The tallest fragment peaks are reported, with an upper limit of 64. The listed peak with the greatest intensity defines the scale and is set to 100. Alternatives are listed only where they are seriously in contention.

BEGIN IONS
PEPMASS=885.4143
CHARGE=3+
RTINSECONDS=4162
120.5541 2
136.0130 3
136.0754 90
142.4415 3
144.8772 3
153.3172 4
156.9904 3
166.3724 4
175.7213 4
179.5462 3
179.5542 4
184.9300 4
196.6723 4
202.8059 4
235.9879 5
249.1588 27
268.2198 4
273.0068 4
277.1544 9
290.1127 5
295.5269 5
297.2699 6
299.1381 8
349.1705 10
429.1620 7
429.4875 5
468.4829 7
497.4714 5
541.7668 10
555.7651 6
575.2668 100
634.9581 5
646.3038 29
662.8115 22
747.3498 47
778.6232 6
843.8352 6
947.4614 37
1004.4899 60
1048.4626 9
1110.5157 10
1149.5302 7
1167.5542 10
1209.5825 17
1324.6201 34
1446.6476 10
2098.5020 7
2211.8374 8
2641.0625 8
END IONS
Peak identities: 349.1705 [y3+] | 575.2668 [y5+] | 646.3038 [y6+] | 747.3498 [y7+] | 1004.4899 [y10+] | 1167.5542 [y11+] | 277.1544 [b2+] | 947.4614 [b8+] | 1110.5157 [b9+] | 555.7651 [b9++] | 1209.5825 [b10+] | 1324.6201 [b11+] | 662.8115 [b11++] | 1149.5302 [y11-H2O+] | 249.1588 [a2+] | 429.1620 [internal-PESD] | 136.0754 [immonium Y]
Possible sequences:
- YLIDRDGNYVDYYGSITAPESDK: 0.99
PTMs: none | Formula: C118H172N28O42 | Intensity explained: 75% | Protein: Glutathione peroxidase (THSYN_12240, A0A2K8U7Y0) | Species: Candidatus Thiodictyon | Neutral mass: 2653.221 Da | Order not fixed by the main ion series: Y1-L2, I3-N8, G14-I16, P19-E20, S21-K23

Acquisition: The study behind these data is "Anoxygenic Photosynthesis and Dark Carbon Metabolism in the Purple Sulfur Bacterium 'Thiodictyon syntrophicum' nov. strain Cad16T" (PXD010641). Organism of origin: Candidatus Thiodictyon syntrophicum str. Cad16. Recorded for this sample: strain: Cad16T; genome: GCA_002813775.1; material: cells from in situ dialysis bag culture; medium: autotrophic Pfennig's medium II; setting: Lake Cadagno chemocline, in situ. Digestion enzyme: trypsin. Instrument used: Q Exactive. Fragmentation used: HCD.